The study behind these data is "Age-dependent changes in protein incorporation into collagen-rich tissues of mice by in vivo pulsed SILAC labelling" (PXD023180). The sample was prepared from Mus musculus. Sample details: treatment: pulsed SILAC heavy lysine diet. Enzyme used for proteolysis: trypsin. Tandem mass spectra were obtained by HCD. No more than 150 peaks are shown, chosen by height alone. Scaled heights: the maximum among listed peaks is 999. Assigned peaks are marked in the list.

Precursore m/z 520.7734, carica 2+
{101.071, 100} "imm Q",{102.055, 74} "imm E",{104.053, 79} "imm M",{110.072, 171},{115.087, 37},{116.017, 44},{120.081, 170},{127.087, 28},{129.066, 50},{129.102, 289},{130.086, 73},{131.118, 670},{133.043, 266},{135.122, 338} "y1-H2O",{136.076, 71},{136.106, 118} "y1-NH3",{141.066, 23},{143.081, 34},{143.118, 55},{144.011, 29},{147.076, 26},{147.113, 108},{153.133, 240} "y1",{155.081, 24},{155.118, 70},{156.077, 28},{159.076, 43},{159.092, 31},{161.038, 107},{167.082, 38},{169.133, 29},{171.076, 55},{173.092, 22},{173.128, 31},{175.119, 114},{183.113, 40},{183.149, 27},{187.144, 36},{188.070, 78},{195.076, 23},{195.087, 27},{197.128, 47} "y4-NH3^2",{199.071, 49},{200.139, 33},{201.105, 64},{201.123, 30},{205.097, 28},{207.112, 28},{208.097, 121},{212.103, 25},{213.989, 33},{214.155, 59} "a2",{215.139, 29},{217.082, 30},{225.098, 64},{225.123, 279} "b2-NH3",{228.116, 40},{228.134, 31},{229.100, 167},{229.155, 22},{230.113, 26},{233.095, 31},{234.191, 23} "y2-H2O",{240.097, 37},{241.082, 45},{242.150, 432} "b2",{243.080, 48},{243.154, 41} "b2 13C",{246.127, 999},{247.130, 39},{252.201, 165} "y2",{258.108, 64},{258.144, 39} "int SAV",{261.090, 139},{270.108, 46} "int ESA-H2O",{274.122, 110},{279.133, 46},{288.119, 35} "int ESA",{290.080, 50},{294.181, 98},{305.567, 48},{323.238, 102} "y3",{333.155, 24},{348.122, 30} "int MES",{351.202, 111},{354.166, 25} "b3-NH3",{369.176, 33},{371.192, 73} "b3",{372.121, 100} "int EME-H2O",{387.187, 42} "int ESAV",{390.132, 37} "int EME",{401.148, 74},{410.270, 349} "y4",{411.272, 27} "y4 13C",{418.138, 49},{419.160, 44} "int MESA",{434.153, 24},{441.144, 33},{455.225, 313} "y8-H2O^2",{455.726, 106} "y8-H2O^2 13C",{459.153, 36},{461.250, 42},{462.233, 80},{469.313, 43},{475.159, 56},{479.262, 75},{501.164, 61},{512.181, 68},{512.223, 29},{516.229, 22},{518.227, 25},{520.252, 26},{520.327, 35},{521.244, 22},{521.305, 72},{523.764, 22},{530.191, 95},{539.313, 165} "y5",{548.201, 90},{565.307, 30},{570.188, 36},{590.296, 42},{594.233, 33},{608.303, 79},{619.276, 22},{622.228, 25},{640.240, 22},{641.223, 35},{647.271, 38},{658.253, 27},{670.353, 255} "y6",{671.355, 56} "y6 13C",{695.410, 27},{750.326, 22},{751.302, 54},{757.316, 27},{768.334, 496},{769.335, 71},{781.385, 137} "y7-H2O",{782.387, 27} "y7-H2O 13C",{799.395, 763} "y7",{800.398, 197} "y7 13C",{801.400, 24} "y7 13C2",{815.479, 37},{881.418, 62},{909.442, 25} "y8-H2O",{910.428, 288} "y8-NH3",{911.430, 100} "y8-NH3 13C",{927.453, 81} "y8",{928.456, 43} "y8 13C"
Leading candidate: LQEMESAVK[Label:13C(6)]
Posterior probability: 0.99
Error: +0.7 ppm; Organism: Mus musculus; Order taken from the database: none